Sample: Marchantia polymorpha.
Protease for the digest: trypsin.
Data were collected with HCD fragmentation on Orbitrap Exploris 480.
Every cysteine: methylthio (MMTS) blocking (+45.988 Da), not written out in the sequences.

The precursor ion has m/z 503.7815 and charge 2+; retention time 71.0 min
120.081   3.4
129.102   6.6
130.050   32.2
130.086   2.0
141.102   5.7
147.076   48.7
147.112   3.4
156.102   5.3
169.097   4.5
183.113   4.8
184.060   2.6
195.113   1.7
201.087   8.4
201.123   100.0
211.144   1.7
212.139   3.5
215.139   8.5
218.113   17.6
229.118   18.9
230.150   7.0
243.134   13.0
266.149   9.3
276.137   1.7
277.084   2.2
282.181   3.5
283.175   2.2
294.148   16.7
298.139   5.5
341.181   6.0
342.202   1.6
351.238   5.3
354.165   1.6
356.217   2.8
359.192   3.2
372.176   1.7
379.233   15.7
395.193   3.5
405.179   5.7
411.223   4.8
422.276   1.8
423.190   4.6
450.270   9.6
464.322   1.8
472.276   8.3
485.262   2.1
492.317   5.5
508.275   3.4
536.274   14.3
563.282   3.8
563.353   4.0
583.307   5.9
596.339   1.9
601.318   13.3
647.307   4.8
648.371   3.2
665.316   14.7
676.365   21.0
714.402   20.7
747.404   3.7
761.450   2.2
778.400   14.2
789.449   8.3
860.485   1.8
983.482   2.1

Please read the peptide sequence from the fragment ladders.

A precursor at m/z 503.7815 with charge 2+ means a neutral mass of 1005.548 Da.

Stepping through the y ions from the C-terminus, beginning from water plus a proton (19.018):
y1 147.076: +128.058 = Q
y2 218.113: +71.037 = A
y? 596.339: +378.226 = an unassigned stretch
Between the last y ion and the whole peptide (MH+): 410.22 = an unassigned stretch

The b series is read from the N-terminus and starts from a proton (1.007):
b2 211.144: +210.137 = a gap that could be L/I + P
b3 282.181: +71.037 = A
b4 411.223: +129.042 = E
b5 508.275: +97.052 = P
b7 676.365: +168.090 = a gap that could be A + P
b8 789.449: +113.084 = L/I
b9 860.485: +71.036 = A
Difference between MH+ less water and the last b ion: 128.06 = Q

Sequence with mass gaps: <210.137>AEP<168.090>LAQ. Leu and Ile weigh the same, so both are written L.

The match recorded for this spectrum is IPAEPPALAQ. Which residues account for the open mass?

210.137: IP, 210.137 by calculation
168.090: PA, 168.090 by calculation
Its calculated mass is 1005.549 Da, and the precursor gives 1005.548.

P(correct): 0.99
Peak assignments:
130.050 y1-NH3+
147.076 y1+
201.087 y2-NH3+
211.144 b2+
218.113 y2+
266.149 int(PPA)
282.181 b3+
298.139 int(PAE)
379.233 int(PPAL)
395.193 int(PAEP)
411.223 b4+
450.270 int(PPALA)
508.275 b5+
563.282 int(PAEPPA)
596.339 y6+
648.371 a7+
676.365 b7+
761.450 a8+
778.400 y8-H2O+
789.449 b8+
860.485 b9+